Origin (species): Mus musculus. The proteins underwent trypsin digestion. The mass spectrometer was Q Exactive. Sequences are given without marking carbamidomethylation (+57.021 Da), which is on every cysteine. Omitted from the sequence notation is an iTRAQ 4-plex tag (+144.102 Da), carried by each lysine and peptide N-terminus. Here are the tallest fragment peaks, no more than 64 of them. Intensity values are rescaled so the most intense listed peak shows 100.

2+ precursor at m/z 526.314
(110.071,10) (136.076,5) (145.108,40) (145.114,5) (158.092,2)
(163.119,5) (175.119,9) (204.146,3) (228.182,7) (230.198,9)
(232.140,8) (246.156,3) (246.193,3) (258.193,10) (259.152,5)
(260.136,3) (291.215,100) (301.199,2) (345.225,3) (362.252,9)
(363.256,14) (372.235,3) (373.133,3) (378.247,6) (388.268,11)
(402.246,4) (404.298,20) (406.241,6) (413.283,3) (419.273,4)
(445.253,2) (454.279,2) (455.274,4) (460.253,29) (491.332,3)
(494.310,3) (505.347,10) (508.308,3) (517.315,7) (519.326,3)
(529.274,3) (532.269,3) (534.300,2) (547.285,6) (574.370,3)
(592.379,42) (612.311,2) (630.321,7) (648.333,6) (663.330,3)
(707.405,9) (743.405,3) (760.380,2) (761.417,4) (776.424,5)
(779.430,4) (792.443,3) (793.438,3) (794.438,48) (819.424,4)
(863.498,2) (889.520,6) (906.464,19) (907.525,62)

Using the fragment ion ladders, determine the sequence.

The 2+ precursor at m/z 526.314 corresponds to a neutral mass of 1050.613 Da.

With water plus a proton (19.018) as the starting point, the y ladder from the C-terminus reads:
y1 291.215: +272.197 = K(+144.10)
y2 404.298: +113.083 = L/I
y3 505.347: +101.049 = T
y4 592.379: +87.032 = S
y5 707.405: +115.026 = D
y6 794.438: +87.033 = S
Final y -> MH+: 257.18 = L/I with the terminal +144.10

Stepping through the b ions from the N-terminus, beginning from a proton (1.007):
b1 258.193: +257.186 = L/I with the terminal +144.10
b2 345.225: +87.032 = S
b3 460.253: +115.028 = D
b4 547.285: +87.032 = S
b5 648.333: +101.048 = T
b6 761.417: +113.084 = L/I
Final b -> MH+ less water: 272.19 = K(+144.10)

The peptide assignment is LSDSTLK, for which the calculated mass is 1050.616 Da. The steps do not tell L from I, so the letters chosen there are not shown by the ladders.

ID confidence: almost certain, 99%
Annotated peaks: 145.108 = tag ion | 230.198 = a1 | 258.193 = b1 | 291.215 = y1 | 345.225 = b2 | 404.298 = y2 | 460.253 = b3 | 505.347 = y3 | 517.315 = precursor-H2O++ | 529.274 = b4-H2O | 547.285 = b4 | 574.370 = y4-H2O | 592.379 = y4 | 630.321 = b5-H2O | 648.333 = b5 | 707.405 = y5 | 743.405 = b6-H2O | 761.417 = b6 | 776.424 = y6-H2O | 794.438 = y6